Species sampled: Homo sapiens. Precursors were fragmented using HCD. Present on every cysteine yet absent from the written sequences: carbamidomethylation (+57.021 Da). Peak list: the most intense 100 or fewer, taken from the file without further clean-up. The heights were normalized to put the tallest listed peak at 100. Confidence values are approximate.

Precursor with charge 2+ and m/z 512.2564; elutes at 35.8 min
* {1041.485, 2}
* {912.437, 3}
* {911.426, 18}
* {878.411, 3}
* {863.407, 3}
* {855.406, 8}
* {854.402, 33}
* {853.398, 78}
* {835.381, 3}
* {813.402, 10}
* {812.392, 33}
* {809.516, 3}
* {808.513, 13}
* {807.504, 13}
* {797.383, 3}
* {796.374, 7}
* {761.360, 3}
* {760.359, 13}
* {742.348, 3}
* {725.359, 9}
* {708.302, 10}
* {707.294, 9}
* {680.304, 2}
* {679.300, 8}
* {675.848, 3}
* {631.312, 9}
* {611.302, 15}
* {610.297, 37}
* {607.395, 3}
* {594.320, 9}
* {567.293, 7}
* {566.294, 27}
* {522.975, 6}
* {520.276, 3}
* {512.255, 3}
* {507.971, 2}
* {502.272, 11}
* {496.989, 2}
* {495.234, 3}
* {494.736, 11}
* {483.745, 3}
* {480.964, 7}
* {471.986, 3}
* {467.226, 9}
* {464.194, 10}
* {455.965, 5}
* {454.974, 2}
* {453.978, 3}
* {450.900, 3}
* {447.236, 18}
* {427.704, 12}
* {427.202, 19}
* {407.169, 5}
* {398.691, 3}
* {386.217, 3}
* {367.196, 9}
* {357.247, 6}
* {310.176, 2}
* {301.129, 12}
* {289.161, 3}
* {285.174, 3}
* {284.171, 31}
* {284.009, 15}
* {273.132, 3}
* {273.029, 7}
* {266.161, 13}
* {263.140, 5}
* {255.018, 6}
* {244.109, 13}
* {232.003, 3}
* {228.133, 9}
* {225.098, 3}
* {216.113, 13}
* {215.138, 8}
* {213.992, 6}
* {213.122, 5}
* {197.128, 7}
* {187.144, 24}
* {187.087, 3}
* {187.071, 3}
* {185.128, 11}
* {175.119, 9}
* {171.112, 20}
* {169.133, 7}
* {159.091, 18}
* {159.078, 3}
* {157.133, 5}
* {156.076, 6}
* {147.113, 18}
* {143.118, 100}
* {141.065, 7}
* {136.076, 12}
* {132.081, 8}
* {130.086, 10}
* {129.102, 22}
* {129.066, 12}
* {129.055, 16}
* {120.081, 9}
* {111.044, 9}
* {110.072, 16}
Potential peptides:
1. GLGWYYHK (secure)
Mods: none | Elemental formula: C51H66N12O11 | Monoisotopic mass: 1022.4974 Da | Precursor error: +0.8 ppm | Matched intensity: 52% | Protein's organism: Homo sapiens | Observed mass: 1022.498 Da
Matched peaks: imm(H) 110.072; y1-18 129.102; y1-17 130.086; imm(Y) 136.076; a2 143.118; y1 147.113; imm(W) 159.091; b2 171.112; int. GW-28 216.113; b3 228.133; int. GW 244.109; y2-18 266.161; int. YH-28 273.132; y2 284.171; y2+i 285.174; int. YH 301.129; y5^2 398.691; int. GWY 407.169; y6^2 427.202; y6^2+i 427.704; y3 447.236; int. YYH 464.194; y7^2 483.745; precursor^2 512.255; y4 610.297; y4+i 611.302; y5 796.374; y5+i 797.383; y6 853.398; y6+i 854.402; y6+2i 855.406